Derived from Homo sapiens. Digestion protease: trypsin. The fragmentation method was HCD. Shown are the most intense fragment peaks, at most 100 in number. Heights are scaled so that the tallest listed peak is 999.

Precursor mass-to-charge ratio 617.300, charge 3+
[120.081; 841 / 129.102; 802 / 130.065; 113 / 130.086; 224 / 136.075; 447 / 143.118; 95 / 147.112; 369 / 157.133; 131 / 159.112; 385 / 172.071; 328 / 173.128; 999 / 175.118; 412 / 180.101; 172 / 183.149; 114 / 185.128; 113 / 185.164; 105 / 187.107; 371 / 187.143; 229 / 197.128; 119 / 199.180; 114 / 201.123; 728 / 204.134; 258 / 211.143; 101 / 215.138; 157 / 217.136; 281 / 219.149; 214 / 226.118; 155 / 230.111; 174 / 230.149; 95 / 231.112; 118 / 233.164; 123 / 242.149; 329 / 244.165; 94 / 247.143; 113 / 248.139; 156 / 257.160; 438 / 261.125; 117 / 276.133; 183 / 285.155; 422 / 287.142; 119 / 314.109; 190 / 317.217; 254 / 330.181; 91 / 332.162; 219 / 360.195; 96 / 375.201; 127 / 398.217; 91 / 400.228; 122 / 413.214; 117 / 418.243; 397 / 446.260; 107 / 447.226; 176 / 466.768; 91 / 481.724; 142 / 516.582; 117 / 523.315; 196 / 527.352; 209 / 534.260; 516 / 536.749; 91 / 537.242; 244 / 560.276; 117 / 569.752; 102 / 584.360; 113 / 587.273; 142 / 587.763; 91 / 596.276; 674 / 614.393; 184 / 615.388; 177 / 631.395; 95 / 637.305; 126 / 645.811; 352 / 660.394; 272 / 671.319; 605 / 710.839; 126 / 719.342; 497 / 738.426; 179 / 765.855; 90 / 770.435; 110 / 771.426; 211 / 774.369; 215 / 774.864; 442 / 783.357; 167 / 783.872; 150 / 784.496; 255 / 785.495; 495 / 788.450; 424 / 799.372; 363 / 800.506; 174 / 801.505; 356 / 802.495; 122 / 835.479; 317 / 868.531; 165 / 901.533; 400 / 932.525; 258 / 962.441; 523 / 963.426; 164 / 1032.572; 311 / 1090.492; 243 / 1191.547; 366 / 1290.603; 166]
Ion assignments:
175.118	y1
360.195	y3
447.226	y4
534.260	y5
671.319	y6
799.372	y7
962.441	y8
481.724	y8^2+
1090.492	y9
1191.547	y10
596.276	y10^2+
1290.603	y11
645.811	y11^2+
719.342	y12^2+
172.071	b2
285.155	b3
413.214	b4
560.276	b5
774.369	b14^2+
536.749	y9-H2O^2+
537.242	y9-NH3^2+
587.273	y10-H2O^2+
587.763	y10-NH3^2+
637.305	y11-NH3^2+
710.839	y12-NH3^2+
774.864	y13-NH3^2+
765.855	b14-NH3^2+
257.160	a3
375.201	QFV internal
120.081	imm. F
136.075	imm. Y
Ranked matches:
- [Carbamyl]-GAIQFVTQYQHSSGQR [firm]
Formula: C79H120N26O26
Theoretical neutral mass: 1848.8867 Da
Protein: Protein transport protein Sec23A (SEC23A, Q15436)
Residues: 477-492
Species: Homo sapiens
Observed mass: 1848.878 Da
Residues whose order the peaks leave open: G1-A2